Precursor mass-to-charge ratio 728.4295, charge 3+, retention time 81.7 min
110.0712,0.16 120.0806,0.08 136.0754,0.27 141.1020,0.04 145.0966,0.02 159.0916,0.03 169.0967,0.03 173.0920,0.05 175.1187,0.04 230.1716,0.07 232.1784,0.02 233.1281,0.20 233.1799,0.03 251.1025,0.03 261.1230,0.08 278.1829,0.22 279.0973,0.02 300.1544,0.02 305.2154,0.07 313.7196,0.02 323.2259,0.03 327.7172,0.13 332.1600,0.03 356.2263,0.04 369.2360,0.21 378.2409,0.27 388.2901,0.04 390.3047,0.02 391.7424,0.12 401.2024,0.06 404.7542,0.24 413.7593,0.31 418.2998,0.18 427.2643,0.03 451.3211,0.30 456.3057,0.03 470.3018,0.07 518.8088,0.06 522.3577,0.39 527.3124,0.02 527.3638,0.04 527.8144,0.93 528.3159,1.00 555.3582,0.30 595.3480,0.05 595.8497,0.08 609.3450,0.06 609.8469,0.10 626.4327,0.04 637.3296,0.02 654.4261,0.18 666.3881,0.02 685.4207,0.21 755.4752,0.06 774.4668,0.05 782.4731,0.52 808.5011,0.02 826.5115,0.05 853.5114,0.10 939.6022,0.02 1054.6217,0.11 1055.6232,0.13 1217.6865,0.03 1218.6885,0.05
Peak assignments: 110.07 is imm(H), 136.08 is imm(Y), 141.10 is internal AP-CO, 145.10 is internal TA-CO, 169.10 is internal AP, 173.09 is internal TA, 233.13 is internal PY-CO, 251.10 is internal DY-CO, 261.12 is internal PY, 278.18 is b2^2, 279.10 is internal DY, 300.15 is internal ALD, 305.22 is whole tag, 327.72 is b3^2, 332.16 is internal APY, 369.24 is b4-H2O^2, 378.24 is b4^2, 390.30 is a1, 391.74 is y4^2, 401.20 is internal TALD, 404.75 is b5-H2O^2, 413.76 is b5^2, 418.30 is b1, 451.32 is y1, 470.30 is b6^2, 518.81 is b7-H2O^2, 522.36 is y2, 527.36 is a2, 527.81 is b7^2, 528.32 is b7^2+i, 555.36 is b2, 609.35 is b8^2, 626.43 is a3, 654.43 is b3, 685.42 is y3, 755.48 is b4, 782.47 is y4, 808.50 is b5-H2O, 826.51 is b5, 853.51 is y5, 939.60 is b6, 1054.62 is b7, 1055.62 is b7+i, 1217.69 is b8
Leading candidate: [TMTpro]-LHVTALDYLAPYAK[TMTpro] (confidence 0.99)
Theoretical neutral mass: 2182.2647 Da | Error: +0.9 ppm | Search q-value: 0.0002 | Measured neutral mass: 2182.267 Da | Stretches of unproven order: none

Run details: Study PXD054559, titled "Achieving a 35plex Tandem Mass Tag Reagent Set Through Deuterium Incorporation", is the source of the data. Biological source: Homo sapiens. Sample details: material: cells. Digestion enzyme: trypsin. The fragments were produced by HCD.